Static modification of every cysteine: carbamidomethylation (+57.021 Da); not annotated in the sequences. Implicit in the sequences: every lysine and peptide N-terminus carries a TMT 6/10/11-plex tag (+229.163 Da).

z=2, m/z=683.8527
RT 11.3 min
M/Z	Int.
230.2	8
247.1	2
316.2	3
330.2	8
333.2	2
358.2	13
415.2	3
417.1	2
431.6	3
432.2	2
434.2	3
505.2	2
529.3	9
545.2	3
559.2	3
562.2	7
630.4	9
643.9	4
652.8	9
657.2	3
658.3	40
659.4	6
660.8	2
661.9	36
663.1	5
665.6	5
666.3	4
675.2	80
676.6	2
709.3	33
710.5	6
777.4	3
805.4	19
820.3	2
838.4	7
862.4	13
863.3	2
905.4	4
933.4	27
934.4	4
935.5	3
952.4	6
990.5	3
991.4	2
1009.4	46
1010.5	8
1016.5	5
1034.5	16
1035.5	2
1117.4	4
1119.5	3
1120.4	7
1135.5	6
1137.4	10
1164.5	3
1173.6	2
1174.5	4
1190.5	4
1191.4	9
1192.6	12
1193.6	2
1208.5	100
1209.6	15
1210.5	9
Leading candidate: QGNEFGATTGR, 99%
PTMs: only the fixed ones | Monoisotopic mass: 1365.6840 Da | Error: +5.0 ppm | Bonds covered: 10 of 10 | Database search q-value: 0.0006 | Protein: Adenylosuccinate synthetase (purA, P0A7D6) | Residues the ladder does not order: none
Assigned peaks:
y3-NH3 316.2
a1 330.2
y3 333.2
b1 358.2
b2 415.2
y4 434.2
b3 529.3
y6-NH3 545.2
y6 562.2
a4 630.4
b4 658.3
b4 M+1 659.4
prec-H2O²⁺ 675.2
y7 709.3
y7 M+1 710.5
a5 777.4
b5 805.4
y8-H2O 820.3
y8 838.4
b6 862.4
b6 M+1 863.3
a7 905.4
b7 933.4
y9 952.4
y10 1009.4
y10 M+1 1010.5
b8-H2O 1016.5
b8 1034.5
b8 M+1 1035.5
b9-H2O 1117.4
b9 1135.5
a10 1164.5
b10-H2O 1174.5
b10 1192.6
b10 M+1 1193.6

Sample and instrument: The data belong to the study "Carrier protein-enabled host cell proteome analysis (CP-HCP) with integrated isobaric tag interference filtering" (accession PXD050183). Sample organism: Escherichia coli. Experimental condition: strain: DH5-alpha; material: cell lysate digest; medium: LB broth. The protease here was trypsin. The peptide ions were fragmented by CID; the mass spectrometer was Orbitrap Fusion. Fragment m/z values are accurate only to about 0.5.